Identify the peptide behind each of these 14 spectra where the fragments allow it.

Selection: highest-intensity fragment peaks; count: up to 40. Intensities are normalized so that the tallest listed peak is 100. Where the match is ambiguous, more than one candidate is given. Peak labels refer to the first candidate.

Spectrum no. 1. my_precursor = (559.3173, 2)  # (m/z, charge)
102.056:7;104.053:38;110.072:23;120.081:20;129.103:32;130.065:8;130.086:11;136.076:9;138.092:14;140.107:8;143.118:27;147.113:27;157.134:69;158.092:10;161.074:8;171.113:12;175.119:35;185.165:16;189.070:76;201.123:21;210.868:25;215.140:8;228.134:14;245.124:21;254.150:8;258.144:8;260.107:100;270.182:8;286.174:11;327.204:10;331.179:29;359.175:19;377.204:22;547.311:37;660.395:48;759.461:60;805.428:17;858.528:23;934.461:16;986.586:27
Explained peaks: 147.113 -> y(1), 377.204 -> y(3), 547.311 -> y(5), 660.395 -> y(6), 759.461 -> y(7), 858.528 -> y(8), 986.586 -> y(10), 189.070 -> b(2), 260.107 -> b(3), 359.175 -> b(4), 129.103 -> y(1)-H2O, 130.086 -> y(1)-NH3, 258.144 -> y(2)-H2O, 161.074 -> a(2), 331.179 -> a(4), 143.118 -> int(AV-CO), 171.113 -> int(AV), 215.140 -> int(LT), 228.134 -> int(GAV), 270.182 -> int(AVV), 327.204 -> int(GAVV), 102.056 -> immonium E, 104.053 -> immonium M
Candidate: MGAVVIGLTEK
How sure: 0.99
Also possible: n/a
Modifications: none
Mass error: -1.1 ppm
Explained intensity: 66%
Species: Bacillus subtilis

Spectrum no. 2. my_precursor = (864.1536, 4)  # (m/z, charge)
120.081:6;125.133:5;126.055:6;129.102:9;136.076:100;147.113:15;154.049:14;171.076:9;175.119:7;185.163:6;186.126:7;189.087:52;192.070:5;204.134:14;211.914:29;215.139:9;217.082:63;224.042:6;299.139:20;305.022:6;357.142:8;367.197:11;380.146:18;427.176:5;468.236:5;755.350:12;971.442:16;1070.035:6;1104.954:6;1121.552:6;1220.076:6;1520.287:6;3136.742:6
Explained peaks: 147.113 -> y(1), 204.134 -> y(2), 367.197 -> y(3), 755.350 -> y(7), 971.442 -> y(9), 217.082 -> b(2), 380.146 -> b(3), 129.102 -> y(1)-H2O, 186.126 -> y(2)-H2O, 189.087 -> a(2), 215.139 -> int(TL), 136.076 -> immonium Y
Candidate: SEYYSEGTVPLHTLRADIDYATSEADTTYGK
How sure: 0.60
Also possible: anything else (confidence 0.40)

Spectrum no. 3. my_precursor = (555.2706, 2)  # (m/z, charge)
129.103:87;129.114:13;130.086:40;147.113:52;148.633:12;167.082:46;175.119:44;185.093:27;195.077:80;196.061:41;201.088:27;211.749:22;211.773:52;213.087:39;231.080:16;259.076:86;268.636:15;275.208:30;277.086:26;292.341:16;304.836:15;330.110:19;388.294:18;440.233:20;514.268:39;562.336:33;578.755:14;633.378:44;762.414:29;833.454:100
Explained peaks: 147.113 -> y(1), 275.208 -> y(2), 388.294 -> y(3), 562.336 -> y(4), 633.378 -> y(5), 762.414 -> y(6), 833.454 -> y(7), 277.086 -> b(2), 129.103 -> y(1)-H2O, 130.086 -> y(1)-NH3, 213.087 -> b(2)-CH4SO, 259.076 -> b(2)-H2O, 330.110 -> b(3)-H2O, 201.088 -> int(AE)
Candidate: EM[+15.9949]AEAC[+71.0371]IKK
How sure: 0.90
Also possible: n/a
Species: Bacillus subtilis

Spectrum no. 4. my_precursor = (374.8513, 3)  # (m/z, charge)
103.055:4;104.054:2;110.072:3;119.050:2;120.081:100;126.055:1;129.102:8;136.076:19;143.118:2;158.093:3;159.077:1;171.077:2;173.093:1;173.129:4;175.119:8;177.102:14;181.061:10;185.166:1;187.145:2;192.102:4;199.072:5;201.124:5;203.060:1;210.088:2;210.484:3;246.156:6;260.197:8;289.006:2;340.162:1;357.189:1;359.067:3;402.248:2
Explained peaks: 175.119 -> y(1), 402.248 -> y(4), 158.093 -> y(1)-NH3, 104.054 -> immonium M
Candidate: KMENAM(ox)GLGR
How sure: 0.45
Also possible: KM(ox)ENAMGLGR (confidence 0.10); anything else (confidence 0.45)

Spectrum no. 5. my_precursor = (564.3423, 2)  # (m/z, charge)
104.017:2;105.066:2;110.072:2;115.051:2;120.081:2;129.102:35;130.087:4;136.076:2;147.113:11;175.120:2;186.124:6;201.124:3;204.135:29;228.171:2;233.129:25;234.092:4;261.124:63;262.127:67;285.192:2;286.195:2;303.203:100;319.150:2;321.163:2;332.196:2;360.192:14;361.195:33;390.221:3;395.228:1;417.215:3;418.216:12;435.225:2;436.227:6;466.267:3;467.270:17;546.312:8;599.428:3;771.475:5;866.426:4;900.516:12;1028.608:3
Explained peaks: 175.120 -> y(1), 599.428 -> y(5), 771.475 -> y(7), 900.516 -> y(8), 1028.608 -> y(9), 228.171 -> b(2)
Candidate: VKEGDVVIIR
How sure: 0.90
Also possible: n/a
Modifications: none
Mass error: -0.9 ppm
Explained intensity: 5%
Species: Bacillus subtilis

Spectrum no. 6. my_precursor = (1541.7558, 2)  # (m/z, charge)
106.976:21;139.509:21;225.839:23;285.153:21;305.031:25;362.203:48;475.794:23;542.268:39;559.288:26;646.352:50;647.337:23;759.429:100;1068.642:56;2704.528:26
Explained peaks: 362.203 -> y(3), 646.352 -> y(6), 759.429 -> y(7), 1068.642 -> y(10), 559.288 -> b(5), 542.268 -> b(5)-NH3, 285.153 -> int(NLG)
Candidate: ALM(ox)NLGFDPYFEEEDINPIVLNGLNTK
How sure: 0.60
Also possible: anything else (confidence 0.40)

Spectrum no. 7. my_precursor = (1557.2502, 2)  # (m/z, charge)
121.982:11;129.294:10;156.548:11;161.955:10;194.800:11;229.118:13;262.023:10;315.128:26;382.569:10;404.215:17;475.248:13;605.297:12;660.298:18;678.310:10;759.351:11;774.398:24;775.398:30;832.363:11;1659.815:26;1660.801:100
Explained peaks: 404.215 -> y(4), 475.248 -> y(5), 774.398 -> y(8), 1659.815 -> y(16), 315.128 -> b(3), 678.310 -> b(6), 660.298 -> b(6)-H2O
Candidate: AENYSLEVGSGSFIPGFEDQLVGLEAGAEK
How sure: 0.60
Also possible: anything else (confidence 0.40)

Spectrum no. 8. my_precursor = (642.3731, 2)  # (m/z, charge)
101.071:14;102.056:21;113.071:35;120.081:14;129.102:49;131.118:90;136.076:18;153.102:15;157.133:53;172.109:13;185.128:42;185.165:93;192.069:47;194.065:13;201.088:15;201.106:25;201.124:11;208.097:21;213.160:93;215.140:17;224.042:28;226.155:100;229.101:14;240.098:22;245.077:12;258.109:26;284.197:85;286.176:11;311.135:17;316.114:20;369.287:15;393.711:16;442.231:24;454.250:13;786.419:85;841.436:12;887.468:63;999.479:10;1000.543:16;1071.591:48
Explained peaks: 786.419 -> y(8), 393.711 -> y(8)++, 887.468 -> y(9), 1000.543 -> y(10), 1071.591 -> y(11), 213.160 -> b(2), 284.197 -> b(3), 129.102 -> y(1)-H2O, 185.165 -> a(2), 286.176 -> int(AIT)
Candidate: IVAITPAMPVGSK
How sure: 0.90
Also possible: n/a
Modifications: none
Mass error: -0.2 ppm
Explained intensity: 42%
Species: Bacillus subtilis

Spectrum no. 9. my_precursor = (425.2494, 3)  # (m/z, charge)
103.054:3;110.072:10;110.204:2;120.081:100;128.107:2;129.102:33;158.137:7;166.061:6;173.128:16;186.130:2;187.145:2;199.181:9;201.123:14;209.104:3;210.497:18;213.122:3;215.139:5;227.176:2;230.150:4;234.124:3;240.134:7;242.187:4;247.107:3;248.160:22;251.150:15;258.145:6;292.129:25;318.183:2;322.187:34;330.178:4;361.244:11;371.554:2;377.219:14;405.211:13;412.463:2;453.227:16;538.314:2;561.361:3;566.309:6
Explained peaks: 248.160 -> y(2), 361.244 -> y(3), 561.361 -> y(5), 251.150 -> b(2), 322.187 -> b(3), 453.227 -> b(4), 566.309 -> b(5), 129.102 -> y(1)-H2O, 230.150 -> y(2)-H2O, 538.314 -> a(5), 173.128 -> int(SI-CO), 187.145 -> int(IT-CO), 199.181 -> int(II-CO), 201.123 -> int(SI), 209.104 -> int(HA), 215.139 -> int(IT), 227.176 -> int(II), 110.072 -> immonium H, 120.081 -> immonium F
Candidate: LHAMIFSIITK
How sure: 0.99
Also possible: n/a
Modifications: none
Mass error: -0.0 ppm
Explained intensity: 70%
Species: Bacillus subtilis

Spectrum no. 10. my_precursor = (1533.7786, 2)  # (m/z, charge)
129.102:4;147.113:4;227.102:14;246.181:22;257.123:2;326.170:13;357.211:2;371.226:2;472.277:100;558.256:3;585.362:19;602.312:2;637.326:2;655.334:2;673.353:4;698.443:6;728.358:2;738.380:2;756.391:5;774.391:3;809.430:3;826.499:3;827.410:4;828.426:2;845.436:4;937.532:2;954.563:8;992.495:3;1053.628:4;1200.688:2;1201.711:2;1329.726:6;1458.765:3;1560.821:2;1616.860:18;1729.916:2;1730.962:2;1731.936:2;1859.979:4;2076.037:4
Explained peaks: 147.113 -> y(1), 246.181 -> y(2), 472.277 -> y(4), 585.362 -> y(5), 698.443 -> y(6), 826.499 -> y(7), 954.563 -> y(8), 1053.628 -> y(9), 1200.688 -> y(10), 1329.726 -> y(11), 1458.765 -> y(12), 1616.860 -> y(14), 1729.916 -> y(15), 371.226 -> b(4), 602.312 -> b(7), 673.353 -> b(8), 774.391 -> b(9), 845.436 -> b(10), 992.495 -> b(11), 129.102 -> y(1)-H2O, 357.211 -> y(3)-H2O, 937.532 -> y(8)-NH3, 655.334 -> b(8)-H2O, 756.391 -> b(9)-H2O, 827.410 -> b(10)-H2O, 227.102 -> int(PE), 257.123 -> int(QQ), 326.170 -> int(PEV)
Candidate: LGVTSGSATAFSEELGTEEFVQQLLPEVK
How sure: 0.99
Also possible: n/a
Modifications: none
Mass error: -0.6 ppm
Explained intensity: 89%
Species: Bacillus subtilis

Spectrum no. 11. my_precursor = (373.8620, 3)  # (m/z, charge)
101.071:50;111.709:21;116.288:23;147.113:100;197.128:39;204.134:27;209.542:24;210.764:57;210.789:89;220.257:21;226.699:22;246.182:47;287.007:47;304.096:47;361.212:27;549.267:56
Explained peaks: 147.113 -> y(1), 246.182 -> y(2), 361.212 -> y(3), 549.267 -> y(5), 304.096 -> int(GMD), 101.071 -> immonium Q
Candidate: ELQSLGMDVK
How sure: 0.90
Also possible: n/a
Modifications: none
Mass error: +0.0 ppm
Explained intensity: 47%
Species: Bacillus subtilis

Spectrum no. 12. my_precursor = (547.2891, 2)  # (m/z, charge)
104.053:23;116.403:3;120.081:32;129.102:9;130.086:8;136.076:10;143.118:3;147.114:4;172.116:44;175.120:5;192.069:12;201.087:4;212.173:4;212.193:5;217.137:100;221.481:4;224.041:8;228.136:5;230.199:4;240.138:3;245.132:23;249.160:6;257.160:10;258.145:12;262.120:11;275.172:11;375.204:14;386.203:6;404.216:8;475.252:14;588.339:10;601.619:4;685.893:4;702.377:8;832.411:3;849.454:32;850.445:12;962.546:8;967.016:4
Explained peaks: 147.114 -> y(1), 275.172 -> y(2), 404.216 -> y(3), 475.252 -> y(4), 588.339 -> y(5), 702.377 -> y(6), 849.454 -> y(7), 962.546 -> y(8), 245.132 -> b(2), 129.102 -> y(1)-H2O, 130.086 -> y(1)-NH3, 257.160 -> y(2)-H2O, 258.145 -> y(2)-NH3, 386.203 -> y(3)-H2O, 832.411 -> y(7)-NH3, 217.137 -> a(2), 201.087 -> int(AE), 228.136 -> int(NL), 262.120 -> int(FN), 375.204 -> int(LFN), 104.053 -> immonium M, 120.081 -> immonium F
Candidate: MLFNLAEQK
How sure: 0.99
Also possible: n/a
Modifications: none
Mass error: -0.1 ppm
Explained intensity: 72%
Species: Bacillus subtilis

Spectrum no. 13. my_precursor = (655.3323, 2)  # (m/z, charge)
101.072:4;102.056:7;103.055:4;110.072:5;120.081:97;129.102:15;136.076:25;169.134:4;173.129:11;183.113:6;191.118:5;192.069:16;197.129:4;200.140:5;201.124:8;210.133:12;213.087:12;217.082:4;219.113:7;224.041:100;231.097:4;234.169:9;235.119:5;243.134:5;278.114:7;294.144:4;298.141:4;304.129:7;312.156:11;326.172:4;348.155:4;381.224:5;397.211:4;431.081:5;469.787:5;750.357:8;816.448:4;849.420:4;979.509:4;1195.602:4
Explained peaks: 750.357 -> y(6), 849.420 -> y(7), 219.113 -> b(2), 348.155 -> b(3), 191.118 -> a(2), 102.056 -> immonium E, 120.081 -> immonium F
Candidate: FAELVC[+71.0371]SNSLR
How sure: 0.90
Also possible: n/a
Species: Bacillus subtilis

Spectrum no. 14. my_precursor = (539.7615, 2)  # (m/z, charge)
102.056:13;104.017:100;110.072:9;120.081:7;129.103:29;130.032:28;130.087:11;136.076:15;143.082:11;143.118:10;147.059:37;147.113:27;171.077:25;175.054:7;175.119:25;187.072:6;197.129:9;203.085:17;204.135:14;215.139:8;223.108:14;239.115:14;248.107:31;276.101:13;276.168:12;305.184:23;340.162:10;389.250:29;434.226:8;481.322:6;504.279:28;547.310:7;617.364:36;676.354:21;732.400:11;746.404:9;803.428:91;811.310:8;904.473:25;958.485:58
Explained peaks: 175.119 -> y(1), 276.168 -> y(2), 389.250 -> y(3), 504.279 -> y(4), 617.364 -> y(5), 746.404 -> y(6), 803.428 -> y(7), 904.473 -> y(8), 276.101 -> b(2), 147.059 -> a(1), 248.107 -> a(2), 102.056 -> immonium E
Candidate: C[+71.0371]TGEIDITR
How sure: 0.90
Also possible: n/a
Species: Bacillus subtilis

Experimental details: The sample was taken from Bacillus subtilis subsp. subtilis str. 168. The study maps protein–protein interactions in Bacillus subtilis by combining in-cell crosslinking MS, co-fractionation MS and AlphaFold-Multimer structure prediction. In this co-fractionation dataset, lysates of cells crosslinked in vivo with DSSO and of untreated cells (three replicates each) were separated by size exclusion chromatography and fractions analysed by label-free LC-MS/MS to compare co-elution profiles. Digest: trypsin. Mass spectrometer used: Q Exactive.